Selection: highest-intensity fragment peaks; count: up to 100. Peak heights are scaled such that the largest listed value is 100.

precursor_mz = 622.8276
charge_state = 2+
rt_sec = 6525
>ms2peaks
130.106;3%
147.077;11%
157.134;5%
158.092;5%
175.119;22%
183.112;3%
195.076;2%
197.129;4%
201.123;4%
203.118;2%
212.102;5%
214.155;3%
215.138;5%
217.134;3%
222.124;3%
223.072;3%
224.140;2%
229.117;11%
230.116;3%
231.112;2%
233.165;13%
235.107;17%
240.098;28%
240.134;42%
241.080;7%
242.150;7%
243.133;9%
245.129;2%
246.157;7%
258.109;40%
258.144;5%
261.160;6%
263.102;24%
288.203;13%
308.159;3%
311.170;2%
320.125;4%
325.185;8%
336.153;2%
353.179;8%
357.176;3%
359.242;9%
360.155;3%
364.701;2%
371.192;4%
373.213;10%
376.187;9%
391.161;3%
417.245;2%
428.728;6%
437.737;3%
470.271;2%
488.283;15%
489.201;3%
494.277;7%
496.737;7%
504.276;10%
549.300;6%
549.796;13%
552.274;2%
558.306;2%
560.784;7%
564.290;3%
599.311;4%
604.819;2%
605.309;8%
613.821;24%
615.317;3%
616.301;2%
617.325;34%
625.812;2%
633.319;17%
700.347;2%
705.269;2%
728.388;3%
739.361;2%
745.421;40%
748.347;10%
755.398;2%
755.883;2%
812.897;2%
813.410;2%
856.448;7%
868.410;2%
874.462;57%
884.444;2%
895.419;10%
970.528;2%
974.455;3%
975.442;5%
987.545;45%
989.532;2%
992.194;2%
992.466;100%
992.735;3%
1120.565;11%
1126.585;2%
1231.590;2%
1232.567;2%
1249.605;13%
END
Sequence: EQIEKEEIAR (almost certain)
Molecular formula: C52H89N15O20 | Precursor error: -0.1 ppm | Explained intensity: 54% | Backbone bonds with an ion: 9 of 9 | Taxon: Cupriavidus metallidurans
Peak identities: y1-NH3+ = 158.092 | y1+ = 175.119 | internal QI-CO = 214.155 | internal IE-CO = 215.138 | a2+ = 230.116 | b2-H2O+ = 240.098 | internal EK-H2O = 240.134 | b2-NH3+ = 241.080 | internal QI = 242.150 | internal IE = 243.133 | y2+ = 246.157 | b2+ = 258.109 | internal EK = 258.144 | b3-H2O+ = 353.179 | y3+ = 359.242 | y6-NH3++ = 364.701 | b3+ = 371.192 | y6++ = 373.213 | y7-H2O++ = 428.728 | y7++ = 437.737 | y4-H2O+ = 470.271 | y4+ = 488.283 | y8++ = 494.277 | y9-H2O++ = 549.300 | y9-NH3++ = 549.796 | y9++ = 558.306 | y5-H2O+ = 599.311 | precursor-H2O++ = 613.821 | y5+ = 617.325 | y6-NH3+ = 728.388 | b6-H2O+ = 739.361 | y6+ = 745.421 | y7-H2O+ = 856.448 | b7-H2O+ = 868.410 | y7+ = 874.462 | y8-NH3+ = 970.528 | y8+ = 987.545

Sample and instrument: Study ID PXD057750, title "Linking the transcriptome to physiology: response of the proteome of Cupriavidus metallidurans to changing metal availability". Source organism: Cupriavidus metallidurans CH34. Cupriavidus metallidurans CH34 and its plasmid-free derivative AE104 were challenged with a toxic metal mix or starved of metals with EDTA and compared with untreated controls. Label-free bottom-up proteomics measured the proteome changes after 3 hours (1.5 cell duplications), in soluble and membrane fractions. Recorded for this sample: medium: Tris-buffered mineral salt medium with sodium gluconate. Digestion: trypsin. Acquired on Orbitrap Exploris 480 with HCD.